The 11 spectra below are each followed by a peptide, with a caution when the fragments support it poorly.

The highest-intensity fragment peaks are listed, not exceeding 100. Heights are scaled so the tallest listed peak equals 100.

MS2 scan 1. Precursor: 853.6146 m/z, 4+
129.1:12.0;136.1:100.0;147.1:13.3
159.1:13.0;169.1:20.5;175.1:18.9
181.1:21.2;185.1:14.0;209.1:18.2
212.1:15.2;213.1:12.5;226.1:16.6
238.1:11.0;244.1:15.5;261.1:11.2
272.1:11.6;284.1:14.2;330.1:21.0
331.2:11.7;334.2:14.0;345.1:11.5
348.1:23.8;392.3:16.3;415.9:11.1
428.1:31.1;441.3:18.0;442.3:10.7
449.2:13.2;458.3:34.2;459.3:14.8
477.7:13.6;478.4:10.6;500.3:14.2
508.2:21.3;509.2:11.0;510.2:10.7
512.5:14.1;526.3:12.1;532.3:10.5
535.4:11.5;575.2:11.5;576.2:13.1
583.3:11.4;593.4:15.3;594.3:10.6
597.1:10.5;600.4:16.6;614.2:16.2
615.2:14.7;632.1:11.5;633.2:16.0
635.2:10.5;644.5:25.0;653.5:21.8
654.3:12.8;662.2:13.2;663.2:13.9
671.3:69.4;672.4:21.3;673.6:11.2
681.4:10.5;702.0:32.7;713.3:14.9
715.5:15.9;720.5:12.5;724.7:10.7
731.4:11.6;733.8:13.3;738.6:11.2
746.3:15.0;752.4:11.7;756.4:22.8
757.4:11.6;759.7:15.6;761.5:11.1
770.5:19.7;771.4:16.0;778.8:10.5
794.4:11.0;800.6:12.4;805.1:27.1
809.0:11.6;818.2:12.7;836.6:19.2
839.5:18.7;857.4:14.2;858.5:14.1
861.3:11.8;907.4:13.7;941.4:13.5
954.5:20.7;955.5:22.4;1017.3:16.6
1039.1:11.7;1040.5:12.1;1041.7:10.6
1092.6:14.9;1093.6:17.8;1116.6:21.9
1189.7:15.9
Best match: GTPVHT[Phospho]PKES[Phospho]PAGT[Phospho]PNPT[Phospho]PPSSPSVGGVPWR (very weak); alternatively GTPVHTPKES[Phospho]PAGT[Phospho]PNPT[Phospho]PPSS[Phospho]PSVGGVPWR (very weak); alternatively GTPVHT[Phospho]PKES[Phospho]PAGT[Phospho]PNPTPPSS[Phospho]PSVGGVPWR (very weak); alternatively GTPVHTPKES[Phospho]PAGT[Phospho]PNPT[Phospho]PPS[Phospho]SPSVGGVPWR (very weak)
Neutral mass: 3410.429 Da
Fragment annotation under the best match: 175.1 is y1; 458.3 is y3; 671.3 is y6; 770.5 is y7; 857.4 is y8; 954.5 is y9

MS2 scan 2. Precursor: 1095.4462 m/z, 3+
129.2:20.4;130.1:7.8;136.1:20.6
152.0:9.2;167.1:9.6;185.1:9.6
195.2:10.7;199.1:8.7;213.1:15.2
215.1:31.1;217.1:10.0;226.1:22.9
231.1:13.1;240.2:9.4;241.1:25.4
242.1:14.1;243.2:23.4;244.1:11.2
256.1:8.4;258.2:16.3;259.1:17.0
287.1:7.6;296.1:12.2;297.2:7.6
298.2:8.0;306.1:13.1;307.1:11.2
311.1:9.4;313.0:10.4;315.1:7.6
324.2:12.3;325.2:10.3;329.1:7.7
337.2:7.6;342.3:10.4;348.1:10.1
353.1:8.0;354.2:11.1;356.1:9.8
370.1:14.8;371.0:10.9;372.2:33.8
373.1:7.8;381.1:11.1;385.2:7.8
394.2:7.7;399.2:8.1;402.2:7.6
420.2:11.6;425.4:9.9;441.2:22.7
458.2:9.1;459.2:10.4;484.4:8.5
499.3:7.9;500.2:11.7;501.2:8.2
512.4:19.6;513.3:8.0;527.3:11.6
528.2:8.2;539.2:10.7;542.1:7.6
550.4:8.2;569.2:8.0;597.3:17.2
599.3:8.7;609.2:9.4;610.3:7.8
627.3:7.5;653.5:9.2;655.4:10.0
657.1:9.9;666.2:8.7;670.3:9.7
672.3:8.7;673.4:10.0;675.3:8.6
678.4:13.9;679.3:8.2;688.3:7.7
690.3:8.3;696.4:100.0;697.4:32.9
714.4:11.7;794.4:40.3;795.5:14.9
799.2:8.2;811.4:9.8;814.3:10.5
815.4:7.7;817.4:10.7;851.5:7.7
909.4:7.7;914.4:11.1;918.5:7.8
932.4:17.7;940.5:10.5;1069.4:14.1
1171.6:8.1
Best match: none found
Neutral mass: 3283.317 Da

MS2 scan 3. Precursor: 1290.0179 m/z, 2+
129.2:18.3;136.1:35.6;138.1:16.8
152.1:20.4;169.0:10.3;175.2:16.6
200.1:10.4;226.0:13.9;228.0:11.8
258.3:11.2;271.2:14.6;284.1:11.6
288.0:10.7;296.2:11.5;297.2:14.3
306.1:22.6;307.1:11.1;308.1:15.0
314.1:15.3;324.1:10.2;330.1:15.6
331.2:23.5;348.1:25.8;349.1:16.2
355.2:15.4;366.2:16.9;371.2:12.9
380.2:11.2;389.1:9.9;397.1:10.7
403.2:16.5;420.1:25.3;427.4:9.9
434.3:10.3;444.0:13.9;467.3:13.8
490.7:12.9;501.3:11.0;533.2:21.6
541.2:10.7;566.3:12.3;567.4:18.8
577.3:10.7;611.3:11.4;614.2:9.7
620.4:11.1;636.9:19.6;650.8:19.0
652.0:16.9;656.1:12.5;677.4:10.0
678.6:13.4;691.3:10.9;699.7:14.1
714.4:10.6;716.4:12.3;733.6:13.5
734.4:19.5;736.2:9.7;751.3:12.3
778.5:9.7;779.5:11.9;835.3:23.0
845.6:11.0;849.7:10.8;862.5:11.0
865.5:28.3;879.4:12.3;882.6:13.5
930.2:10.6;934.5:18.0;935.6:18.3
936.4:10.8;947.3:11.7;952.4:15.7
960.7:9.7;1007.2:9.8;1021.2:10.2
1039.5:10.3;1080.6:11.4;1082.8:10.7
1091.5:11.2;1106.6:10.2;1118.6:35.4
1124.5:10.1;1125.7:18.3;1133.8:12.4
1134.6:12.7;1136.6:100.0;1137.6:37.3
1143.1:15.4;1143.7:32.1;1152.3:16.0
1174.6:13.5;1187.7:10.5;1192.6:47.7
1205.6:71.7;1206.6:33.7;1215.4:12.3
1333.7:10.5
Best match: S[Phospho]NSTETLS[Phospho]PAKS[Phospho]PSSSTGSIASSR (weak); alternatively SNS[Phospho]TETLS[Phospho]PAKS[Phospho]PSSSTGSIASSR (very weak); alternatively SNST[Phospho]ETLS[Phospho]PAKS[Phospho]PSSSTGSIASSR (very weak); alternatively S[Phospho]NSTET[Phospho]LSPAKS[Phospho]PSSSTGSIASSR (very weak)
Neutral mass: 2578.021 Da
Fragment annotation under the best match: 175.2 is y1; 271.2 is b3-H3PO4; 403.2 is y4-NH3; 420.1 is y4; 501.3 is b5-H3PO4; 533.2 is y5; 620.4 is y6; 677.4 is y7; 716.4 is y14²⁺; 778.5 is y8; 865.5 is y9; 952.4 is y10; 1039.5 is y11; 1136.6 is y12; 1137.6 is y12 13C; 1205.6 is y13-H3PO4; 1206.6 is y13-H3PO4 13C; 1333.7 is y14-H3PO4

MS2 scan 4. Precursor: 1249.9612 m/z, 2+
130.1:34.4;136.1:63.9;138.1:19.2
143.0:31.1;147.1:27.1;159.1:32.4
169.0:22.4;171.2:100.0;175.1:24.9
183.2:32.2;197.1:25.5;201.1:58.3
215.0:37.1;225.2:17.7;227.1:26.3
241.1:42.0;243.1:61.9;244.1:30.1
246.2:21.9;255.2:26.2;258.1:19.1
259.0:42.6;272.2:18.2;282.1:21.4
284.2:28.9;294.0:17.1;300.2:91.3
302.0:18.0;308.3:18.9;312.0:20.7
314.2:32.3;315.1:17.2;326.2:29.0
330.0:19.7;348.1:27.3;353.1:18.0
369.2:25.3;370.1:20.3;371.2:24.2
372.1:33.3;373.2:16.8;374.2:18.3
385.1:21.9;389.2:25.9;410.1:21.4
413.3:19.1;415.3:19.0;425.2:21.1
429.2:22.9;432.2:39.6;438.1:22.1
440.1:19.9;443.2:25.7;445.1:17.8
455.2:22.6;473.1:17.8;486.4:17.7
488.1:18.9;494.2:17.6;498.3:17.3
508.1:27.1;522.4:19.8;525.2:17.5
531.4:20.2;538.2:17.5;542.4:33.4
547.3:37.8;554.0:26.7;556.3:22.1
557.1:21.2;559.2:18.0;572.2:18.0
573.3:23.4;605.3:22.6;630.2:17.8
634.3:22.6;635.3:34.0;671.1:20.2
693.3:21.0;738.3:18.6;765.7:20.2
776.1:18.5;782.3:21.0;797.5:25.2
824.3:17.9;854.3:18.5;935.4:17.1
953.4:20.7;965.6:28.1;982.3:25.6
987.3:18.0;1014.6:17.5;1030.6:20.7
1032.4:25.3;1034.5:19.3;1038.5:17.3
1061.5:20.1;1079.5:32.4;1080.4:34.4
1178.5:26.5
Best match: unassigned
Neutral mass: 2497.908 Da

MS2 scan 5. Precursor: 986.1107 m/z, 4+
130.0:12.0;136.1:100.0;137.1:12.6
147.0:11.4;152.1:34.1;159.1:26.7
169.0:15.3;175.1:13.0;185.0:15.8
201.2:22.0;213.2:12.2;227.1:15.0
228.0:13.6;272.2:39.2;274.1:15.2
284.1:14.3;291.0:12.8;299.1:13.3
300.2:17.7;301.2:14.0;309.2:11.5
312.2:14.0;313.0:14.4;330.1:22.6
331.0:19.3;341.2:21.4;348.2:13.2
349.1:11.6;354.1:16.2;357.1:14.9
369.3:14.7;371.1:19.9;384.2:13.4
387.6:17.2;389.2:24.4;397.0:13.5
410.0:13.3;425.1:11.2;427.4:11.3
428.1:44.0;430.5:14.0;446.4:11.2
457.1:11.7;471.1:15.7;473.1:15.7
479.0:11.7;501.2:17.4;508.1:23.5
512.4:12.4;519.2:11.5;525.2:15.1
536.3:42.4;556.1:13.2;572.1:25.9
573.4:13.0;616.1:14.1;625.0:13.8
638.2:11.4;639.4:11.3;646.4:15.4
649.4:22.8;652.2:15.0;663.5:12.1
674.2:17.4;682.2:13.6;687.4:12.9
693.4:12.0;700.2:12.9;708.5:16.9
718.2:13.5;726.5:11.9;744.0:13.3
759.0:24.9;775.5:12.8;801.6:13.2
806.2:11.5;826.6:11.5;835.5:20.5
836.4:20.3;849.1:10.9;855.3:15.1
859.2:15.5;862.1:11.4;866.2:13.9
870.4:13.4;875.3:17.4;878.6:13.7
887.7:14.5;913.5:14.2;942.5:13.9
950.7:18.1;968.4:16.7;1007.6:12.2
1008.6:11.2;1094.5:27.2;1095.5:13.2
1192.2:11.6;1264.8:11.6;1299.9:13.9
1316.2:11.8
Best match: unknown
Neutral mass: 3940.414 Da

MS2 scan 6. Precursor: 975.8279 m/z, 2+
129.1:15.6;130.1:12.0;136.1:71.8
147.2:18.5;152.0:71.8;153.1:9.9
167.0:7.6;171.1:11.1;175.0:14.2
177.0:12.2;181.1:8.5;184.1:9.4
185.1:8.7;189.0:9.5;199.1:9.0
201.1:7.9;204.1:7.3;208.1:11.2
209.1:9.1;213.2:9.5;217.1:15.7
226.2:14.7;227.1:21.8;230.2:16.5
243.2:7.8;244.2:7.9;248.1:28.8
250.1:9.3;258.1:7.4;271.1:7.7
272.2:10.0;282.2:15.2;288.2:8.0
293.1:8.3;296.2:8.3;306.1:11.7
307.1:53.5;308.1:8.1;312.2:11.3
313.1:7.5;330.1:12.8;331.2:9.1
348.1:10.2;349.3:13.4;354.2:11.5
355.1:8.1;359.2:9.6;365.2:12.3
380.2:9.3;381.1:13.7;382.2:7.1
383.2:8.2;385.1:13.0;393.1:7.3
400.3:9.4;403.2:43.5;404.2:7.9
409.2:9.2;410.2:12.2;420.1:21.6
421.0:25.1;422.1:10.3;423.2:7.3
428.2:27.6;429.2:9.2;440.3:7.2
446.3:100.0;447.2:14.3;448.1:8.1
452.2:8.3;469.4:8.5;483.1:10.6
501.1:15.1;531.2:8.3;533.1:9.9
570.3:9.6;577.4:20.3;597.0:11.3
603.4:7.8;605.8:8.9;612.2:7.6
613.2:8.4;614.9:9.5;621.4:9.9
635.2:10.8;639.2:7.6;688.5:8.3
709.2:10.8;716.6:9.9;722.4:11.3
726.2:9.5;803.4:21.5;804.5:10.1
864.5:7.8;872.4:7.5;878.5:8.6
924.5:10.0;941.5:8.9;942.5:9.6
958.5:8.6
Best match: no reliable match
Neutral mass: 1949.641 Da

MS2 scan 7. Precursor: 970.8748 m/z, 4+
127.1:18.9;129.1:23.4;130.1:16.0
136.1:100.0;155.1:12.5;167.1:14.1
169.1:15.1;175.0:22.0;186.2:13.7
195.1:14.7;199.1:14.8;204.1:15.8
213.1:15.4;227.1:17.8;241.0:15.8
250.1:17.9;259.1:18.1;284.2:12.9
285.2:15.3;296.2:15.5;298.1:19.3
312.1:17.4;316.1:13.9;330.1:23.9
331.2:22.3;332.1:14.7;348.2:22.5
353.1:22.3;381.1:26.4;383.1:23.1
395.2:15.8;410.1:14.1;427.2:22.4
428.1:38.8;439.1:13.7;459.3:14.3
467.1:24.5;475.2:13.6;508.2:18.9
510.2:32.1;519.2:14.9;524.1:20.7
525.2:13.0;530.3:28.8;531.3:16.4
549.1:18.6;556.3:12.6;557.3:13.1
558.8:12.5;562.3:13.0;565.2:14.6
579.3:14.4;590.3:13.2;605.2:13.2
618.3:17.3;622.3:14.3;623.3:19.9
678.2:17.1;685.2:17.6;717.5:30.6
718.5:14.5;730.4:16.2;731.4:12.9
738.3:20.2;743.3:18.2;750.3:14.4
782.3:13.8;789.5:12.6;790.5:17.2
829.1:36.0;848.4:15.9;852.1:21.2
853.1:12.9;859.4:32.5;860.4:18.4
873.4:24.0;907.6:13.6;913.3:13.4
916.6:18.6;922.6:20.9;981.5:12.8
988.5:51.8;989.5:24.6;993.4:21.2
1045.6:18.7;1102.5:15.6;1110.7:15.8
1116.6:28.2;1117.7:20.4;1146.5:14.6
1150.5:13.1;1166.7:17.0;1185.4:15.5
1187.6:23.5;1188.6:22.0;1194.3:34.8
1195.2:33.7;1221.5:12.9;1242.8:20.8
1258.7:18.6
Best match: NST[Phospho]PS[Phospho]EPDS[Phospho]GQGPPAEEEEGEEEAAKEEAEAQGVR (weak); alternatively NS[Phospho]TPS[Phospho]EPDS[Phospho]GQGPPAEEEEGEEEAAKEEAEAQGVR (very weak); alternatively NS[Phospho]T[Phospho]PSEPDS[Phospho]GQGPPAEEEEGEEEAAKEEAEAQGVR (very weak)
Neutral mass: 3879.470 Da
Fragment annotation under the best match: 175.0 is y1; 331.2 is y3; 383.1 is b3; 459.3 is y4; 530.3 is y5; 678.2 is b6-H3PO4; 730.4 is y7; 829.1 is y23³⁺; 859.4 is y8; 860.4 is y8 13C; 916.6 is y17²⁺; 988.5 is y9; 989.5 is y9 13C; 1045.6 is y19²⁺; 1116.6 is y10; 1117.7 is y10 13C; 1187.6 is y11; 1188.6 is y11 13C; 1194.3 is y22²⁺ or b10-H2O; 1242.8 is y23²⁺; 1258.7 is y12

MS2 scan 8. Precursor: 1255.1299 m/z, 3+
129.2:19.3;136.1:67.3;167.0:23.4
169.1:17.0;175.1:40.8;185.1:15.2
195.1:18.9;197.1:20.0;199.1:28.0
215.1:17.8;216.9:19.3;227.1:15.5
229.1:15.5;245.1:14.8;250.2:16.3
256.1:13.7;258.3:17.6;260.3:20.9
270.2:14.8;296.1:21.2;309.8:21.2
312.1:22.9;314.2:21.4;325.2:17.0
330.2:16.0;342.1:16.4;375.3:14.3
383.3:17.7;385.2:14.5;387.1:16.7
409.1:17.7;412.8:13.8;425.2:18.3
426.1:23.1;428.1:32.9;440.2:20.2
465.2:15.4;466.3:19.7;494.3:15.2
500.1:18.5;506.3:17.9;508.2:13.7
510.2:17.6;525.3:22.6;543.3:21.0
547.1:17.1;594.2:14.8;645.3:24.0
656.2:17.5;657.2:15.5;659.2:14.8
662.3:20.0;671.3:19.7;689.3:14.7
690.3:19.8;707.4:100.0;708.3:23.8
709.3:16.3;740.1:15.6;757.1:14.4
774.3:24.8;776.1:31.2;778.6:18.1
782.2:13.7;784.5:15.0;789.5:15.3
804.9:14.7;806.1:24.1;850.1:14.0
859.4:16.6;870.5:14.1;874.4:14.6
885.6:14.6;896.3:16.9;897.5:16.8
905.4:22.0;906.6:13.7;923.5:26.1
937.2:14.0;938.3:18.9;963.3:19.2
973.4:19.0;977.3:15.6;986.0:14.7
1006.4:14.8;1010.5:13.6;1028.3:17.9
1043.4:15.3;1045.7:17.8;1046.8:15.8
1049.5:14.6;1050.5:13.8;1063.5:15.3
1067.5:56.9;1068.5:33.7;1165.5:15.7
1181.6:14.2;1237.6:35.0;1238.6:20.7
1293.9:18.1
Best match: NEDYHDYS[Phospho]STDVSPEES[Phospho]PSEGLGSFS[Phospho]PGSYQR (strong)
Elemental formula: C149H214N39O70P3; Mass error: +2.2 ppm; Neutral mass: 3762.368 Da
Fragment annotation: 136.1 is Y immonium; 175.1 is y1; 227.1 is b2-NH3; 330.2 is b5²⁺; 342.1 is b3-NH3; 466.3 is y3; 659.2 is b5; 689.3 is y6-H2O; 690.3 is y6-NH3; 707.4 is y6; 708.3 is y6 13C; 774.3 is b6; 776.1 is y15-H3PO4²⁺ or y14²⁺; 874.4 is y7; 923.5 is y8-H3PO4; 937.2 is b7; 1006.4 is b8-H3PO4; 1010.5 is y9-H3PO4; 1067.5 is y10-H3PO4; 1068.5 is y10-H3PO4 13C; 1165.5 is y10; 1237.6 is y12-H3PO4; 1238.6 is y12-H3PO4 13C

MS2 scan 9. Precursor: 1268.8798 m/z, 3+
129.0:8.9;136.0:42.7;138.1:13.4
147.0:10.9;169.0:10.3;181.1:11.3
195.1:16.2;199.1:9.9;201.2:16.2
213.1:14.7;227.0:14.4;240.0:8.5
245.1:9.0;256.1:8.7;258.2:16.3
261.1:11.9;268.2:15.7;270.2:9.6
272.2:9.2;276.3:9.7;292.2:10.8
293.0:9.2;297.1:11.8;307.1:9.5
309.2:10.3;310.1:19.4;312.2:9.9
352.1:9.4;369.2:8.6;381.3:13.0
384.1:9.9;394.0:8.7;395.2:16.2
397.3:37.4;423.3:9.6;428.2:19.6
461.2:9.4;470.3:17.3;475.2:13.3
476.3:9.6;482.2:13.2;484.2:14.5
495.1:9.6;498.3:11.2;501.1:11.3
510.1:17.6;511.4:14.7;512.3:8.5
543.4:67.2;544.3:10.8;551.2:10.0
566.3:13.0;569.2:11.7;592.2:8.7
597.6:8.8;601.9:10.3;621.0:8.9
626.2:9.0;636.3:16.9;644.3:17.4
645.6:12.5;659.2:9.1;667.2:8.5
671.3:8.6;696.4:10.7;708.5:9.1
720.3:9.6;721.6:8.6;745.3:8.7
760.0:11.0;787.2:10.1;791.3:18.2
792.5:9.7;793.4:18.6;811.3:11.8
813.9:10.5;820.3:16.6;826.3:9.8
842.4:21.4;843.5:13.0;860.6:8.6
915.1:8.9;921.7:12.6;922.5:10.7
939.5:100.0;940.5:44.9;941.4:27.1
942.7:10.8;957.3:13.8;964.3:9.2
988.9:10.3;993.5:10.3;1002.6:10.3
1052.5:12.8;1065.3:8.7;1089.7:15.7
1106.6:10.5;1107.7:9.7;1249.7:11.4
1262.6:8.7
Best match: not identified
Neutral mass: 3803.618 Da

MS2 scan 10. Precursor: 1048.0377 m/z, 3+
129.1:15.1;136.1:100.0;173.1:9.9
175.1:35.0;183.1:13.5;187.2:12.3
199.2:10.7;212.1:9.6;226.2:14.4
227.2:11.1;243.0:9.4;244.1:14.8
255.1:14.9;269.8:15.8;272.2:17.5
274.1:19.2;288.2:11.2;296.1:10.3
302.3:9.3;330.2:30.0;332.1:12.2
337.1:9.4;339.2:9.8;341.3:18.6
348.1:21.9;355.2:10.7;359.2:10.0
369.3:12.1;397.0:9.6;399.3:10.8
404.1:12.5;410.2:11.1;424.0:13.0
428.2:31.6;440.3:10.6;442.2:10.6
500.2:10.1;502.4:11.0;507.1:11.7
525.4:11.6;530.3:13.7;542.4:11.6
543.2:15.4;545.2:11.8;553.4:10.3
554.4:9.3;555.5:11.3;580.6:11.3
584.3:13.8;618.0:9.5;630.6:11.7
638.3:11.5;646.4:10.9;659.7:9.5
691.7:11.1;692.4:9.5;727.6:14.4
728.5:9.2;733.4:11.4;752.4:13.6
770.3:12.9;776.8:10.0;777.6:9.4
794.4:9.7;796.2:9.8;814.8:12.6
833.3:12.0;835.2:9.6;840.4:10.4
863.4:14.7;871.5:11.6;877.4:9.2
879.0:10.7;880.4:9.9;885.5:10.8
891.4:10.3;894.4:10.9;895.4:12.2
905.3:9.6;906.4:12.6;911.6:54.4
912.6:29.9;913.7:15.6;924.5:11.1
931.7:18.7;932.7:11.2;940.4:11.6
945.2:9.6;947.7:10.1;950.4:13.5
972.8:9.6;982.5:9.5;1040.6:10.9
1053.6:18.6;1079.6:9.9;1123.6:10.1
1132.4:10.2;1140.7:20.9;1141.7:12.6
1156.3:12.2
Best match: no reliable match
Neutral mass: 3141.091 Da

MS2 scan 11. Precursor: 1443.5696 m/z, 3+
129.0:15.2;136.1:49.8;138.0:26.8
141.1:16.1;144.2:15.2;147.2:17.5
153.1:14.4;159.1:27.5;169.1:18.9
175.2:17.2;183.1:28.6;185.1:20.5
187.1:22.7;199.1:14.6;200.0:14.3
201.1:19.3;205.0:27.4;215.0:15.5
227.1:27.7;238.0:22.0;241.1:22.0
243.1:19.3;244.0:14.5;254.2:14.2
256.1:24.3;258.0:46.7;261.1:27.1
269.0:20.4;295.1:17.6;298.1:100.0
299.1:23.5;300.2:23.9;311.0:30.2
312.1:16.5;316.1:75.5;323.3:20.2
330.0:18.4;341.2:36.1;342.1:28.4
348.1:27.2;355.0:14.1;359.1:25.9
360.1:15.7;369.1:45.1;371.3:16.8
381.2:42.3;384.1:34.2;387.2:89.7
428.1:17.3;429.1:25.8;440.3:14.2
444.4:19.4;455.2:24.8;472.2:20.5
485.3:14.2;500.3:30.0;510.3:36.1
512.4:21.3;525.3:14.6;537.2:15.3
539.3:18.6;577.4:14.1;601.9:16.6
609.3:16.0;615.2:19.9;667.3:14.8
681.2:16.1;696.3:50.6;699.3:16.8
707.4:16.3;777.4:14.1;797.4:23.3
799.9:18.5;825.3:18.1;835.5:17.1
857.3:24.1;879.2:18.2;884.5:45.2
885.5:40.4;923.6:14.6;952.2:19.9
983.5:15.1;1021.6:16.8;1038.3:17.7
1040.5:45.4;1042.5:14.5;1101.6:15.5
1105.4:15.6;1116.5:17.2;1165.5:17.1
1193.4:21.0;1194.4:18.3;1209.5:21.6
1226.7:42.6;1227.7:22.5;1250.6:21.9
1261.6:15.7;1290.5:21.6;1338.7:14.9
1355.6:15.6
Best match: not identified
Neutral mass: 4327.687 Da

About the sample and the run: Sample origin: Mus musculus. The data come from Orbitrap Fusion Lumos. Fragment masses are of low resolution, good to about 0.5 m/z.